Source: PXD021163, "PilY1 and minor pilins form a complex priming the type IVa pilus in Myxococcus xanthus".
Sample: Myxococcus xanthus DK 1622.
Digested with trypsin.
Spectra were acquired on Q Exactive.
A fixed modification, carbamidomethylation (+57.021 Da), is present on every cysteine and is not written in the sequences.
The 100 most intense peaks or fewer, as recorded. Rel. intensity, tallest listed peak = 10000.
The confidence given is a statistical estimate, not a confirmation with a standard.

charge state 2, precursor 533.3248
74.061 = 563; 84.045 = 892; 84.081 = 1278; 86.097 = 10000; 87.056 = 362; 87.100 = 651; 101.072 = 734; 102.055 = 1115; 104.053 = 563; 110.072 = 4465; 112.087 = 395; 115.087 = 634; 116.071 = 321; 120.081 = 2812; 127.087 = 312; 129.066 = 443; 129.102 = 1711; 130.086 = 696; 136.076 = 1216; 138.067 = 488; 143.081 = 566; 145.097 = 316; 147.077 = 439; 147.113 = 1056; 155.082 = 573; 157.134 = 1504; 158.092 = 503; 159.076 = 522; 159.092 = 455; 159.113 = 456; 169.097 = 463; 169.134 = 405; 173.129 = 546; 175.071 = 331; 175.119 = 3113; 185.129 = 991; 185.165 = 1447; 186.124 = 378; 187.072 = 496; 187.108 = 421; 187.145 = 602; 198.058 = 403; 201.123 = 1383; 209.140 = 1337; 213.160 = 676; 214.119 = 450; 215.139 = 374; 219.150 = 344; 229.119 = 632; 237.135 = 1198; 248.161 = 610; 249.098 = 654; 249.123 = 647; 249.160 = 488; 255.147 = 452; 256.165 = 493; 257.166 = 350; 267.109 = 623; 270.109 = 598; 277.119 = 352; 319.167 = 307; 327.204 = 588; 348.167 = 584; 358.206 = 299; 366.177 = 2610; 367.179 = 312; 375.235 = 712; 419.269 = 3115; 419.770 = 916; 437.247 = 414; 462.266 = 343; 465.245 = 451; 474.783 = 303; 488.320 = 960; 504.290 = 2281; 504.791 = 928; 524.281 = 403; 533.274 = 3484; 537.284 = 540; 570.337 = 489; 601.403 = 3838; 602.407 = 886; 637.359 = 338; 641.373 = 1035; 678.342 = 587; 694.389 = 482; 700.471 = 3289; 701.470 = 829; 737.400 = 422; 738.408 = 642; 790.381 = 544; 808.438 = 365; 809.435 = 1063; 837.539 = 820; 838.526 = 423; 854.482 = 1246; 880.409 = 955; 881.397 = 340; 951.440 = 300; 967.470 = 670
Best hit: VEHVLLTVR (prob. 0.99)
PTMs: none; Chemical formula: C48H84N14O13; Theoretical neutral mass: 1064.6342 Da; Mass error: +0.8 ppm; Intensity explained: 52%; Bond coverage: 6 of 8; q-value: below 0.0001; Measured neutral mass: 1064.635 Da; Order not shown by the fragments: V1-E2, T7-V8
Peak identities:
Imm-T 74.06
Imm-E-H2O 84.05
Imm-L/I 86.10
Imm-L/I isotope 87.10
Imm-E 102.06
Imm-H 110.07
Imm-R-NH3 112.09
y1-NH3 158.09
y1 175.12
internal-VL-CO 185.17
internal-LT-CO 187.15
a2 201.12
internal-HV-CO 209.14
internal-VL 213.16
internal-LT 215.14
b2 229.12
internal-HV 237.14
internal-EH-H2O 249.10
internal-EH 267.11
b3-H2O 348.17
y3-NH3 358.21
b3 366.18
b3 isotope 367.18
y3 375.24
y7++ 419.27
y7++ isotope 419.77
a4 437.25
b4 465.25
y8-H2O++ 474.78
y4 488.32
y5 601.40
y5 isotope 602.41
y6 700.47
y6 isotope 701.47